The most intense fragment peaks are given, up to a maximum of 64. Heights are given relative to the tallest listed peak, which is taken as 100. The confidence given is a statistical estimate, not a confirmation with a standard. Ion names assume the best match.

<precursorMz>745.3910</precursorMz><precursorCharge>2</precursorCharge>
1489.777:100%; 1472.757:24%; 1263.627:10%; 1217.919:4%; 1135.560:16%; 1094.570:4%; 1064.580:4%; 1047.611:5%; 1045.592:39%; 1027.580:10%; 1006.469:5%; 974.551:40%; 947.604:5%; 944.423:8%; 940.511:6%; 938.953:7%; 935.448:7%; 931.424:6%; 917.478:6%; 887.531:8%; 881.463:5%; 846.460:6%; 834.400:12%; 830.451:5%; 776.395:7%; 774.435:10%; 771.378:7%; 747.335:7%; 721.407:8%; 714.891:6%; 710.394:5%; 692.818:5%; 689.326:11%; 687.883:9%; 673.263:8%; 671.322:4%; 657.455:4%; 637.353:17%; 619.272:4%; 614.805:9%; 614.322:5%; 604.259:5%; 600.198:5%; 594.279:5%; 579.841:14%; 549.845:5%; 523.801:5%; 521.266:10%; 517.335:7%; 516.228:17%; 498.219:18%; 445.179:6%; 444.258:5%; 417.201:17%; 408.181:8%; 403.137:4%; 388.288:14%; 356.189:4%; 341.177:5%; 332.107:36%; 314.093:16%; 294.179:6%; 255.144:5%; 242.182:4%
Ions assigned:
b3-18 314.093
b3 332.107
y3 388.288
y7^2+ 444.258
b5-18 498.219
b5 516.228
y4 517.335
y10^2+ 579.841
y11^2+ 637.353
y12^2+ 687.883
y6 774.435
y7 887.531
y8 974.551
y9-18 1027.580
y9 1045.592
precursor 1489.777
Candidates, best first:
  DTDIASLQEELKK | 0.99
Theoretical neutral mass: 1488.7672 Da; Matched intensity: 52%; Bonds covered: 9 of 12; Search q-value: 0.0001; Taxon: Homo sapiens; Order not fixed by the main ion series: Q8-E9, L11-K13

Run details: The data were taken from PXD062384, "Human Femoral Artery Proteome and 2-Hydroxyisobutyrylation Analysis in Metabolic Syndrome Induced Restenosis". The sample comes from Homo sapiens. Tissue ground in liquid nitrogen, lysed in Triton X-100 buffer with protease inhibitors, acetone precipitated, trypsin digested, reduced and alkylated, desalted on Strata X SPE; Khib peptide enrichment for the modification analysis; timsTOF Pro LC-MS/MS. Digestion: trypsin. Measurements were performed with timsTOF Pro as the instrument. Processing: isotope clusters collapsed and converted to charge 1; other peaks left as measured.